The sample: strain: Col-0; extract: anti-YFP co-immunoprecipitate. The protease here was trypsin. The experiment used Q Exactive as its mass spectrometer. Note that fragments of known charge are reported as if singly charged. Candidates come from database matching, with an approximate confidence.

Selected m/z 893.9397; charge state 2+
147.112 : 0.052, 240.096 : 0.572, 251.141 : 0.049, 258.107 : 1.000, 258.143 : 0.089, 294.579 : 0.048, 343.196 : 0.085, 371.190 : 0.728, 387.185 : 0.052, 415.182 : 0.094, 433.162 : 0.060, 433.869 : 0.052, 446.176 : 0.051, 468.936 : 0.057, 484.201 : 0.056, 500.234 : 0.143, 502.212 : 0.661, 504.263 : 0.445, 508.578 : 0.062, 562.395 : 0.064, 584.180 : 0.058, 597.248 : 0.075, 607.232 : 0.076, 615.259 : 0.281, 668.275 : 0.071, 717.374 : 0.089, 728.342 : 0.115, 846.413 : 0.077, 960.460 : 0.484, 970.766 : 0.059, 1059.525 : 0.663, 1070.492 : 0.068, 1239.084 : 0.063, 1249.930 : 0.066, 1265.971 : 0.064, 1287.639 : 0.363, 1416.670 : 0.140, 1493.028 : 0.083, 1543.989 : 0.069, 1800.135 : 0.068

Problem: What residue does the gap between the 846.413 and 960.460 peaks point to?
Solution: The observed gap, 114.047, agrees with the residue mass of asparagine (N), 114.043.

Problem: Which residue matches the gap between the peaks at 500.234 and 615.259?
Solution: Gap: 115.025 | Match: aspartate (D) | Residue mass: 115.027

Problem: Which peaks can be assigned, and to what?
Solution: 147.112 -> y1 +K, 504.263 -> y4 +DLE, 717.374 -> y6 +NV, 846.413 -> y7 +E, 960.460 -> y8 +N, 1059.525 -> y9 +V, 1287.639 -> y11 +DI, 1416.670 -> y12 +E, 258.107 -> b3 +[Acetyl]-ASG, 371.190 -> b4 +L, 500.234 -> b5 +E, 615.259 -> b6 +D, 728.342 -> b7 +I, 1070.492 -> b10 +VNE, 258.143 -> y2-H2O, 240.096 -> b3-H2O, 597.248 -> b6-H2O, 343.196 -> a4, 387.185 -> internal SGLE, 415.182 -> internal GLED

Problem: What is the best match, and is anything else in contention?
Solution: [Acetyl]-ASGLEDIVNENVDLEK
Match probability: 99%

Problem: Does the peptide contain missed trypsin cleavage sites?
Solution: None were missed.

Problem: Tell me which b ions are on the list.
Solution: b3, b4, b5, b6, b7 and b10.

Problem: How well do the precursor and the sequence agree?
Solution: Since the calculated m/z is 893.9389, the error works out to +0.9 ppm.